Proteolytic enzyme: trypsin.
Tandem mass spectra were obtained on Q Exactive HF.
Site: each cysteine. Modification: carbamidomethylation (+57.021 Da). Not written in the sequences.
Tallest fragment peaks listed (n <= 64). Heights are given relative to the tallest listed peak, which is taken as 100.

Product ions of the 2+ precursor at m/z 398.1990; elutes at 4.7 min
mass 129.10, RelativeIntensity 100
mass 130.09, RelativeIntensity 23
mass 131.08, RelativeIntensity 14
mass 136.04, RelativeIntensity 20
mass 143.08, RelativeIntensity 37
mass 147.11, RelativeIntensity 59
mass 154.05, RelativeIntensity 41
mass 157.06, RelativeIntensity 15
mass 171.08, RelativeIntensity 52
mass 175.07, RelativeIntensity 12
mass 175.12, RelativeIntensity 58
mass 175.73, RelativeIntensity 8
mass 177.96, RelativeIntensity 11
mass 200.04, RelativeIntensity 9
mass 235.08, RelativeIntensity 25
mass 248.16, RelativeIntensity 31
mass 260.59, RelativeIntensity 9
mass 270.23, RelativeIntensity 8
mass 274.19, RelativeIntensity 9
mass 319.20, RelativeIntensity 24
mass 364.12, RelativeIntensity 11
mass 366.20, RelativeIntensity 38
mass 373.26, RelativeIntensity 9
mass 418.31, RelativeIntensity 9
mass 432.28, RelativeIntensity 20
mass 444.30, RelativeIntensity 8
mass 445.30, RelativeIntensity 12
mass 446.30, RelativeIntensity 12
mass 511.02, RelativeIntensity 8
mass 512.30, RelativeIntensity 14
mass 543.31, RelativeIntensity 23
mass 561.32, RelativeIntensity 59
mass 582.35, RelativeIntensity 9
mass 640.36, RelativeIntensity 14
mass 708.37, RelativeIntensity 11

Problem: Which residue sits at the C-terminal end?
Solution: The residue is lysine (K).

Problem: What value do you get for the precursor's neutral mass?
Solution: The value is 794.383 Da, the product of (m/z − 1.00728) and 2.

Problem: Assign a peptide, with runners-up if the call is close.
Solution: SM[Oxidation]ELATK
Confidence in the match: very high, 99%
Not ruled out: -

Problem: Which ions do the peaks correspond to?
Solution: y1-H2O+ = 129.10, y1-NH3+ = 130.09, y1+ = 147.11, b2-CH4SO+ = 171.08, b2+ = 235.08, y2+ = 248.16, y3+ = 319.20, b3+ = 364.12, precursor-CH4SO++ = 366.20, y4+ = 432.28, y5-H2O+ = 543.31, y5+ = 561.32, y6+ = 708.37

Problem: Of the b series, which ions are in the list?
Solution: b2 and b3.

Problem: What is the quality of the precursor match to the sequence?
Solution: From the calculated m/z, 398.1995, an error of -1.2 ppm follows.

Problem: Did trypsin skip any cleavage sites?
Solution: Missed sites: 0.

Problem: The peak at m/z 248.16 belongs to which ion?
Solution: m/z 248.16 = y2+; the last 2 residues (TK), charge 1+.